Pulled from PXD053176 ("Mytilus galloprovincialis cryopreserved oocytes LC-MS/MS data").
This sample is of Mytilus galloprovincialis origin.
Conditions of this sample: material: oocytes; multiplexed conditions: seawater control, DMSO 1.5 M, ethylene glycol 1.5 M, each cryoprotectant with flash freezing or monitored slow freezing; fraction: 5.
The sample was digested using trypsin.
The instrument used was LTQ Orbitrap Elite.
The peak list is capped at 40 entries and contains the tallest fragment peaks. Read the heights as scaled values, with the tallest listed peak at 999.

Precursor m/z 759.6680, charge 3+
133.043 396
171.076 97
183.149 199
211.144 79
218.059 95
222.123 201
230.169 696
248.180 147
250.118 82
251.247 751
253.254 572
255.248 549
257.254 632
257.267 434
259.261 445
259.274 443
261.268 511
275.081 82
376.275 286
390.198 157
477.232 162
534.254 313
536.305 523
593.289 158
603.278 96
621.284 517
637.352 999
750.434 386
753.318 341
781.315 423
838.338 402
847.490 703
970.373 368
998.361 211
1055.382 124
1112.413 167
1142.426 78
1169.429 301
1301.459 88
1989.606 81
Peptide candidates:
1. (+229.16)-C(+57.02)SGSC(+57.02)GC(+57.02)GGGC(+57.02)TPLTC(+57.02)K(+229.16) [0.99]
Mods: a TMT 6/10/11-plex tag on the N-terminus, carbamidomethylation on C1, carbamidomethylation on C5, carbamidomethylation on C7, carbamidomethylation on C11, carbamidomethylation on C16 and a TMT 6/10/11-plex tag on K17
Molecular formula: C82[13C]8H151N25[15N]2O31S5
Theoretical neutral mass: 2275.9882 Da
Error: -2.6 ppm
Explained intensity: 62%
Bonds covered: 15 of 16
Protein: Metallothionein MT-10 (MT-10, A9NJG1)
Position in protein: 42-58
Taxon: Mytilus galloprovincialis
Measured neutral mass: 2275.982 Da
Assignments: 637.352 [y_3], 847.490 [y_5], 230.169 [whole tag], 536.305 [y_2], 621.284 [b_4], 781.315 [b_5], 838.338 [b_6], 133.043 [immonium C(cam)], 750.434 [y_4], 970.373 [a_7], 753.318 [a_5], 534.254 [b_3], 1169.429 [b_10], 376.275 [y_1], 998.361 [b_7], 183.149 [PL-CO internal], 1112.413 [b_9], 477.232 [b_2], 593.289 [a_4], 390.198 [b_1], 1055.382 [b_8], 603.278 [b_4-H2O], 218.059 [C(+57.02)G internal], 275.081 [GC(+57.02)G internal], 211.144 [PL internal]